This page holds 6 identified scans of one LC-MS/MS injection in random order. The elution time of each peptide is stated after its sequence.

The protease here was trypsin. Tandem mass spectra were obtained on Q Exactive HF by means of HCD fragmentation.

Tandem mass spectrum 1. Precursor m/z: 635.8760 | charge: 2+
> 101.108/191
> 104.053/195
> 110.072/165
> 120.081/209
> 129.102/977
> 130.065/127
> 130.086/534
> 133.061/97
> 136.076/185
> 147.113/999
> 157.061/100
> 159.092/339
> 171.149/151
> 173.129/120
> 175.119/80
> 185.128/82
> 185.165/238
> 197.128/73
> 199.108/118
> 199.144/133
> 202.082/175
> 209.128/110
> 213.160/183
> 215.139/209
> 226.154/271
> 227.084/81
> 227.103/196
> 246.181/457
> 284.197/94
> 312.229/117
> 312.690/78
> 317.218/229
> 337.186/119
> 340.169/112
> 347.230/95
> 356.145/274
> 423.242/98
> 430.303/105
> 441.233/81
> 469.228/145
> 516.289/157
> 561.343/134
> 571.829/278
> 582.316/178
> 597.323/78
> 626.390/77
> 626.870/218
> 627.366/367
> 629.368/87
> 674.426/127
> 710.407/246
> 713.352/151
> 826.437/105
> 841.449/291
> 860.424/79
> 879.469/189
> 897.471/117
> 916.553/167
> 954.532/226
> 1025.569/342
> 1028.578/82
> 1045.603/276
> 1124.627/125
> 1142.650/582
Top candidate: KPEELLMLAVK
Match probability: 99%
Assigned peaks:
> 101.108/191 (a1)
> 104.053/195 (immonium M)
> 110.072/165 (?)
> 120.081/209 (?)
> 129.102/977 (y1-H2O)
> 130.065/127 (?)
> 130.086/534 (y1-NH3)
> 133.061/97 (?)
> 136.076/185 (?)
> 147.113/999 (y1)
> 157.061/100 (?)
> 159.092/339 (?)
> 171.149/151 (?)
> 173.129/120 (?)
> 175.119/80 (?)
> 185.128/82 (LA internal)
> 185.165/238 (?)
> 197.128/73 (?)
> 199.108/118 (PE-CO internal)
> 199.144/133 (?)
> 202.082/175 (?)
> 209.128/110 (b2-NH3)
> 213.160/183 (?)
> 215.139/209 (?)
> 226.154/271 (b2)
> 227.084/81 (?)
> 227.103/196 (PE internal)
> 246.181/457 (y2)
> 284.197/94 (LAV internal)
> 312.229/117 (?)
> 312.690/78 (?)
> 317.218/229 (y3)
> 337.186/119 (b3-H2O)
> 340.169/112 (?)
> 347.230/95 (?)
> 356.145/274 (PEE internal)
> 423.242/98 (?)
> 430.303/105 (y4)
> 441.233/81 (?)
> 469.228/145 (PEEL internal)
> 516.289/157 (?)
> 561.343/134 (y5)
> 571.829/278 (y10++)
> 582.316/178 (PEELL internal)
> 597.323/78 (b5)
> 626.390/77 (?)
> 626.870/218 (p-H2O++)
> 627.366/367 (p-NH3++)
> 629.368/87 (?)
> 674.426/127 (y6)
> 710.407/246 (b6)
> 713.352/151 (PEELLM internal)
> 826.437/105 (?)
> 841.449/291 (b7)
> 860.424/79 (?)
> 879.469/189 (?)
> 897.471/117 (?)
> 916.553/167 (y8)
> 954.532/226 (b8)
> 1025.569/342 (b9)
> 1028.578/82 (y9-NH3)
> 1045.603/276 (y9)
> 1124.627/125 (?)
> 1142.650/582 (y10)
Elution time: 39.6 minutes

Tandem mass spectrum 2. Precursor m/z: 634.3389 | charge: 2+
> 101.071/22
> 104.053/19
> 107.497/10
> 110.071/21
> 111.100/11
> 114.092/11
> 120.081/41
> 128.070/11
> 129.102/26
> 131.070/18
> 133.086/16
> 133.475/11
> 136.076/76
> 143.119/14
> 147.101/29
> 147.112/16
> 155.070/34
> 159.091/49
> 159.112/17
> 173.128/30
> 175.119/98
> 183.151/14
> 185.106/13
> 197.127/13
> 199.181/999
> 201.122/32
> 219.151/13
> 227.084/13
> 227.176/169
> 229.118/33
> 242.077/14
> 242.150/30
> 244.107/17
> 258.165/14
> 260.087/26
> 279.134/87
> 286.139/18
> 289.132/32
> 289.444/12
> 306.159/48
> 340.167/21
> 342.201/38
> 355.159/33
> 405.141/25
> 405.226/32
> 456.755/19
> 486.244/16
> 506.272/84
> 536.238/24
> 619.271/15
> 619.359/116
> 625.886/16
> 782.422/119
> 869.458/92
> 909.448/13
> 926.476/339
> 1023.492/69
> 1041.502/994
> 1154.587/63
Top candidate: LIDGSYLTVMR
Match probability: 99%
Assigned peaks:
> 101.071/22 (?)
> 104.053/19 (immonium M)
> 107.497/10 (?)
> 110.071/21 (?)
> 111.100/11 (?)
> 114.092/11 (?)
> 120.081/41 (?)
> 128.070/11 (?)
> 129.102/26 (?)
> 131.070/18 (?)
> 133.086/16 (?)
> 133.475/11 (?)
> 136.076/76 (immonium Y)
> 143.119/14 (?)
> 147.101/29 (?)
> 147.112/16 (?)
> 155.070/34 (?)
> 159.091/49 (?)
> 159.112/17 (?)
> 173.128/30 (TV-CO internal)
> 175.119/98 (y1)
> 183.151/14 (?)
> 185.106/13 (?)
> 197.127/13 (?)
> 199.181/999 (a2)
> 201.122/32 (TV internal)
> 219.151/13 (?)
> 227.084/13 (?)
> 227.176/169 (b2)
> 229.118/33 (ID internal)
> 242.077/14 (DGS-H2O internal)
> 242.150/30 (?)
> 244.107/17 (?)
> 258.165/14 (?)
> 260.087/26 (DGS internal)
> 279.134/87 (?)
> 286.139/18 (IDG internal)
> 289.132/32 (y2-NH3)
> 289.444/12 (?)
> 306.159/48 (y2)
> 340.167/21 (?)
> 342.201/38 (b3)
> 355.159/33 (?)
> 405.141/25 (?)
> 405.226/32 (y3)
> 456.755/19 (?)
> 486.244/16 (?)
> 506.272/84 (y4)
> 536.238/24 (?)
> 619.271/15 (?)
> 619.359/116 (y5)
> 625.886/16 (?)
> 782.422/119 (y6)
> 869.458/92 (y7)
> 909.448/13 (y8-NH3)
> 926.476/339 (y8)
> 1023.492/69 (y9-H2O)
> 1041.502/994 (y9)
> 1154.587/63 (y10)
Elution time: 42.1 minutes

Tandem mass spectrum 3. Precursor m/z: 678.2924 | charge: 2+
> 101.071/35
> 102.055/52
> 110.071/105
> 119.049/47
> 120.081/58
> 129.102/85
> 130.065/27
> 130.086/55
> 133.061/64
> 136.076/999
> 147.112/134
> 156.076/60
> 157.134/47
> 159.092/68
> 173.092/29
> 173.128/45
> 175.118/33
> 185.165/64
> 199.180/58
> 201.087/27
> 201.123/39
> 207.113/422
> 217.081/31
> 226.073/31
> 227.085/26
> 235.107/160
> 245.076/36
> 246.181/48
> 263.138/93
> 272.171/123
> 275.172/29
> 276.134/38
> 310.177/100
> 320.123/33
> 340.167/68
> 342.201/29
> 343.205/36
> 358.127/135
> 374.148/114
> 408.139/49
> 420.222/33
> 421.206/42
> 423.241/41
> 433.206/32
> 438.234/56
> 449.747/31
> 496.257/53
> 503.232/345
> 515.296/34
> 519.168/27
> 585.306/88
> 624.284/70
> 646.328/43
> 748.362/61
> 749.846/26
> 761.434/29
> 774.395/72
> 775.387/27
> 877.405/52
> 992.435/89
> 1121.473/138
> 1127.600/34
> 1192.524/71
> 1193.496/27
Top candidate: YAEDEYFQYK
Match probability: 99%
Assigned peaks:
> 101.071/35 (immonium Q)
> 102.055/52 (immonium E)
> 110.071/105 (?)
> 119.049/47 (?)
> 120.081/58 (immonium F)
> 129.102/85 (y1-H2O)
> 130.065/27 (?)
> 130.086/55 (y1-NH3)
> 133.061/64 (?)
> 136.076/999 (immonium Y)
> 147.112/134 (y1)
> 156.076/60 (?)
> 157.134/47 (?)
> 159.092/68 (?)
> 173.092/29 (AE-CO internal)
> 173.128/45 (?)
> 175.118/33 (?)
> 185.165/64 (?)
> 199.180/58 (?)
> 201.087/27 (AE internal)
> 201.123/39 (?)
> 207.113/422 (a2)
> 217.081/31 (ED-CO internal)
> 226.073/31 (?)
> 227.085/26 (?)
> 235.107/160 (b2)
> 245.076/36 (ED internal)
> 246.181/48 (?)
> 263.138/93 (?)
> 272.171/123 (?)
> 275.172/29 (?)
> 276.134/38 (FQ internal)
> 310.177/100 (y2)
> 320.123/33 (?)
> 340.167/68 (?)
> 342.201/29 (?)
> 343.205/36 (?)
> 358.127/135 (?)
> 374.148/114 (?)
> 408.139/49 (DEY internal)
> 420.222/33 (y3-H2O)
> 421.206/42 (y3-NH3)
> 423.241/41 (?)
> 433.206/32 (?)
> 438.234/56 (y3)
> 449.747/31 (?)
> 496.257/53 (?)
> 503.232/345 (?)
> 515.296/34 (?)
> 519.168/27 (?)
> 585.306/88 (y4)
> 624.284/70 (?)
> 646.328/43 (?)
> 748.362/61 (y5)
> 749.846/26 (?)
> 761.434/29 (?)
> 774.395/72 (?)
> 775.387/27 (?)
> 877.405/52 (y6)
> 992.435/89 (y7)
> 1121.473/138 (y8)
> 1127.600/34 (?)
> 1192.524/71 (y9)
> 1193.496/27 (?)
Elution time: 32.2 minutes

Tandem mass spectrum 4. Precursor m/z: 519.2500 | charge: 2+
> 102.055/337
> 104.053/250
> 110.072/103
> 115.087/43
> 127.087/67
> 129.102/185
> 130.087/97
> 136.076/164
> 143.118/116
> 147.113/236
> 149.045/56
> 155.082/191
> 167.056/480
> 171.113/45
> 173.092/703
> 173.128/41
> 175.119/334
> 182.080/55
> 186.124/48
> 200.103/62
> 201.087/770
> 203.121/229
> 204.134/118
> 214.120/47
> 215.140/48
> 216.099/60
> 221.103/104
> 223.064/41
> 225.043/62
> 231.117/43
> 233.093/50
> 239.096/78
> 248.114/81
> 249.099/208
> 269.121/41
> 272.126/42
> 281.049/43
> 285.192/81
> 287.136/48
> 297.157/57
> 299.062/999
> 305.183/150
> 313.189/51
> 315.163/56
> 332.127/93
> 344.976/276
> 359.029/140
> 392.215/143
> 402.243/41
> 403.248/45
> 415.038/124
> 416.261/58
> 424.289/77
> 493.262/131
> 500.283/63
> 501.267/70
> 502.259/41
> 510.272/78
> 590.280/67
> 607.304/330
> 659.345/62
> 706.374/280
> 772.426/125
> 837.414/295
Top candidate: AEMVNTSTGK
Match probability: 99%
Assigned peaks:
> 102.055/337 (immonium E)
> 104.053/250 (immonium M)
> 110.072/103 (?)
> 115.087/43 (?)
> 127.087/67 (?)
> 129.102/185 (y1-H2O)
> 130.087/97 (y1-NH3)
> 136.076/164 (?)
> 143.118/116 (?)
> 147.113/236 (y1)
> 149.045/56 (?)
> 155.082/191 (?)
> 167.056/480 (?)
> 171.113/45 (?)
> 173.092/703 (a2)
> 173.128/41 (?)
> 175.119/334 (?)
> 182.080/55 (?)
> 186.124/48 (y2-H2O)
> 200.103/62 (?)
> 201.087/770 (b2)
> 203.121/229 (?)
> 204.134/118 (y2)
> 214.120/47 (?)
> 215.140/48 (?)
> 216.099/60 (?)
> 221.103/104 (?)
> 223.064/41 (?)
> 225.043/62 (?)
> 231.117/43 (?)
> 233.093/50 (?)
> 239.096/78 (?)
> 248.114/81 (?)
> 249.099/208 (?)
> 269.121/41 (?)
> 272.126/42 (?)
> 281.049/43 (?)
> 285.192/81 (?)
> 287.136/48 (?)
> 297.157/57 (?)
> 299.062/999 (?)
> 305.183/150 (y3)
> 313.189/51 (?)
> 315.163/56 (?)
> 332.127/93 (b3)
> 344.976/276 (?)
> 359.029/140 (?)
> 392.215/143 (y4)
> 402.243/41 (?)
> 403.248/45 (?)
> 415.038/124 (?)
> 416.261/58 (?)
> 424.289/77 (?)
> 493.262/131 (y5)
> 500.283/63 (?)
> 501.267/70 (?)
> 502.259/41 (?)
> 510.272/78 (?)
> 590.280/67 (y6-NH3)
> 607.304/330 (y6)
> 659.345/62 (?)
> 706.374/280 (y7)
> 772.426/125 (?)
> 837.414/295 (y8)
Elution time: 10.5 minutes

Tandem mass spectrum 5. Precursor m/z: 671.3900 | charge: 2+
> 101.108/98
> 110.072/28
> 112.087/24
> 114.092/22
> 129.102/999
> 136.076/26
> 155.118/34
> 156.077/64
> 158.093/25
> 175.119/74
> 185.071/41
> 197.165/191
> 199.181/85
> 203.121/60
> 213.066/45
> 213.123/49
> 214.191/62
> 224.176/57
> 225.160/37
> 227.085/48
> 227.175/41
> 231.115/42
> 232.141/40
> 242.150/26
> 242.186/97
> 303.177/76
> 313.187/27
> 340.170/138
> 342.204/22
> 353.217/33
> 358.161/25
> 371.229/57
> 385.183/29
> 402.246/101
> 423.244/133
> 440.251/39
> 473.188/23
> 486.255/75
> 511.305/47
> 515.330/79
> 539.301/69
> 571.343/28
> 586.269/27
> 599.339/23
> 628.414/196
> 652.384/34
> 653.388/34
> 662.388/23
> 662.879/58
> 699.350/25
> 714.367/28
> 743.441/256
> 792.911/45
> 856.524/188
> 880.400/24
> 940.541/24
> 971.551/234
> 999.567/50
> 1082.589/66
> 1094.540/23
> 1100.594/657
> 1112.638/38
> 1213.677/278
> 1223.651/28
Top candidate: KIEDIDLIVAGR
Match probability: 99%
Assigned peaks:
> 101.108/98 (a1)
> 110.072/28 (?)
> 112.087/24 (immonium R-NH3)
> 114.092/22 (?)
> 129.102/999 (?)
> 136.076/26 (?)
> 155.118/34 (?)
> 156.077/64 (?)
> 158.093/25 (y1-NH3)
> 175.119/74 (y1)
> 185.071/41 (?)
> 197.165/191 (?)
> 199.181/85 (LI-CO internal)
> 203.121/60 (?)
> 213.066/45 (?)
> 213.123/49 (?)
> 214.191/62 (a2)
> 224.176/57 (b2-H2O)
> 225.160/37 (b2-NH3)
> 227.085/48 (?)
> 227.175/41 (LI internal)
> 231.115/42 (?)
> 232.141/40 (y2)
> 242.150/26 (?)
> 242.186/97 (b2)
> 303.177/76 (y3)
> 313.187/27 (?)
> 340.170/138 (?)
> 342.204/22 (IDL internal)
> 353.217/33 (b3-H2O)
> 358.161/25 (IED internal)
> 371.229/57 (b3)
> 385.183/29 (?)
> 402.246/101 (y4)
> 423.244/133 (?)
> 440.251/39 (?)
> 473.188/23 (EDID internal)
> 486.255/75 (b4)
> 511.305/47 (b9-H2O++)
> 515.330/79 (y5)
> 539.301/69 (?)
> 571.343/28 (a5)
> 586.269/27 (?)
> 599.339/23 (b5)
> 628.414/196 (y6)
> 652.384/34 (?)
> 653.388/34 (?)
> 662.388/23 (p-H2O++)
> 662.879/58 (p-NH3++)
> 699.350/25 (?)
> 714.367/28 (b6)
> 743.441/256 (y7)
> 792.911/45 (?)
> 856.524/188 (y8)
> 880.400/24 (?)
> 940.541/24 (b8)
> 971.551/234 (y9)
> 999.567/50 (?)
> 1082.589/66 (y10-H2O)
> 1094.540/23 (?)
> 1100.594/657 (y10)
> 1112.638/38 (?)
> 1213.677/278 (y11)
> 1223.651/28 (?)
Elution time: 37.5 minutes

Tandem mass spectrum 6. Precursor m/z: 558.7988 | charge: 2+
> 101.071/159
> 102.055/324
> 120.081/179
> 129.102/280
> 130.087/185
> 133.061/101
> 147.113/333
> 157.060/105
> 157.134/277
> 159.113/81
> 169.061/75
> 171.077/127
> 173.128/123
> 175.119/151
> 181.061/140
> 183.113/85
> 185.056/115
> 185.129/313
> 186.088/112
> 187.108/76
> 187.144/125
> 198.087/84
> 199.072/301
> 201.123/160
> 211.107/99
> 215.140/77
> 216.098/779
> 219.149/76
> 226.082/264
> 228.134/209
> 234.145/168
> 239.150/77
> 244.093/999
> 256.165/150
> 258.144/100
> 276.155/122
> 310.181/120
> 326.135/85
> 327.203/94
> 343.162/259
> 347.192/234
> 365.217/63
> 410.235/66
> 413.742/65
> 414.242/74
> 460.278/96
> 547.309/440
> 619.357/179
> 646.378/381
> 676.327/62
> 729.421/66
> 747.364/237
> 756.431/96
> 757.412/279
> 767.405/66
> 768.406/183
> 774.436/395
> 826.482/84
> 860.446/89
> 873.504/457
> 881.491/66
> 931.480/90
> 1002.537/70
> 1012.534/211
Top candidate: NEVQVSLAEK
Match probability: 99%
Assigned peaks:
> 101.071/159 (immonium Q)
> 102.055/324 (immonium E)
> 120.081/179 (?)
> 129.102/280 (y1-H2O)
> 130.087/185 (y1-NH3)
> 133.061/101 (?)
> 147.113/333 (y1)
> 157.060/105 (?)
> 157.134/277 (LA-CO internal)
> 159.113/81 (VS-CO internal)
> 169.061/75 (?)
> 171.077/127 (?)
> 173.128/123 (SL-CO internal)
> 175.119/151 (?)
> 181.061/140 (?)
> 183.113/85 (SL-H2O internal)
> 185.056/115 (?)
> 185.129/313 (LA internal)
> 186.088/112 (?)
> 187.108/76 (VS internal)
> 187.144/125 (?)
> 198.087/84 (?)
> 199.072/301 (?)
> 201.123/160 (SL internal)
> 211.107/99 (?)
> 215.140/77 (?)
> 216.098/779 (a2)
> 219.149/76 (?)
> 226.082/264 (b2-H2O)
> 228.134/209 (VQ internal)
> 234.145/168 (?)
> 239.150/77 (?)
> 244.093/999 (b2)
> 256.165/150 (?)
> 258.144/100 (y2-H2O)
> 276.155/122 (y2)
> 310.181/120 (?)
> 326.135/85 (b3-NH3)
> 327.203/94 (VQV internal)
> 343.162/259 (b3)
> 347.192/234 (y3)
> 365.217/63 (?)
> 410.235/66 (?)
> 413.742/65 (?)
> 414.242/74 (?)
> 460.278/96 (y4)
> 547.309/440 (y5)
> 619.357/179 (?)
> 646.378/381 (y6)
> 676.327/62 (?)
> 729.421/66 (?)
> 747.364/237 (?)
> 756.431/96 (y7-H2O)
> 757.412/279 (y7-NH3)
> 767.405/66 (?)
> 768.406/183 (?)
> 774.436/395 (y7)
> 826.482/84 (?)
> 860.446/89 (?)
> 873.504/457 (y8)
> 881.491/66 (?)
> 931.480/90 (?)
> 1002.537/70 (?)
> 1012.534/211 (?)
Elution time: 21.5 minutes